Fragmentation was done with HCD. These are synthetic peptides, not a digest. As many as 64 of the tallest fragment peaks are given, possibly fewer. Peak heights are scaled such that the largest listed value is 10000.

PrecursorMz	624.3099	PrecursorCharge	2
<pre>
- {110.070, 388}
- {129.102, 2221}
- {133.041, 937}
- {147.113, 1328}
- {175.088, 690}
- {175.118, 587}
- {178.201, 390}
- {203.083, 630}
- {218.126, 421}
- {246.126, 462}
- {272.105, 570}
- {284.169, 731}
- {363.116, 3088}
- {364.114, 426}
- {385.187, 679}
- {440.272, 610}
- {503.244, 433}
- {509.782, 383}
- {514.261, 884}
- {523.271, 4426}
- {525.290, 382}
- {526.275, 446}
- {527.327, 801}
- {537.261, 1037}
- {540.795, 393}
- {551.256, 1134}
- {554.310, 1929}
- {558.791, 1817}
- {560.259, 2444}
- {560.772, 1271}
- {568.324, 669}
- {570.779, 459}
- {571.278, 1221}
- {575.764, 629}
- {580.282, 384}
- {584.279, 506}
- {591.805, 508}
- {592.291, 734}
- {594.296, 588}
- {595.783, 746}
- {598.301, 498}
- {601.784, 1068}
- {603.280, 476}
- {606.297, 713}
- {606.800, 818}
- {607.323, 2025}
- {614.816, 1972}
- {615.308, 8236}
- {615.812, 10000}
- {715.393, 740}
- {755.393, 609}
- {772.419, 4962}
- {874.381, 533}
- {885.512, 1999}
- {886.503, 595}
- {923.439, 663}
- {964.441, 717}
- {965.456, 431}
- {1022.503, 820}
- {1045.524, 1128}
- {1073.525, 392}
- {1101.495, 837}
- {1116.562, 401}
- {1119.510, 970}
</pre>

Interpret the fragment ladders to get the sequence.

A precursor at m/z 624.3099 with charge 2+ means a neutral mass of 1246.605 Da.

Reading the y ions from the C-terminus, with water plus a proton (19.018) as the start:
y1 147.113: +128.095 = K
y2 284.169: +137.056 = H
y3 440.272: +156.103 = R
y4 568.324: +128.052 = Q
y5 715.393: +147.069 = F
y6 772.419: +57.026 = G
y7 885.512: +113.093 = L/I
y8 1045.524: +160.012 = C(+57.02)
y9 1116.562: +71.038 = A
Remaining mass between the last y ion and MH+: 131.05 = M

b-ion ladder, read starting at the N-terminus, from a single proton (1.007):
b2 203.083: +202.076 = a gap that may be A + M, or D + S, or T + T (this step gives no order)
b3 363.116: +160.033 = C(+57.02)
b? 964.441: +601.325 = unidentified residues
b? 1101.495: +137.054 = H
From the last b ion to the whole peptide (MH+ - H2O): 128.11 = K

The matched peptide reads MAC[Carbamidomethyl]LGFQRHK and has a calculated mass of 1246.606 Da. Caveat: nothing in these steps tells L from I.

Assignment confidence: near certain
Assigned peaks: 147.113: y(1) +K; 284.169: y(2) +H; 440.272: y(3) +R; 568.324: y(4) +Q; 715.393: y(5) +F; 772.419: y(6) +G; 885.512: y(7) +L; 1045.524: y(8) +C[Carbamidomethyl]; 523.271: y(8)^2; 1116.562: y(9) +A; 558.791: y(9)^2; 203.083: b(2) +MA; 363.116: b(3) +C[Carbamidomethyl]; 964.441: b(8); 1101.495: b(9) +H; 551.256: b(9)^2; 129.102: y(1)-H2O; 755.393: y(6)-NH3; 175.088: a(2); 615.308: prec-H2O^2; 110.070: imm H; 133.041: imm C(cam); 615.812: prec-H2O^2 13C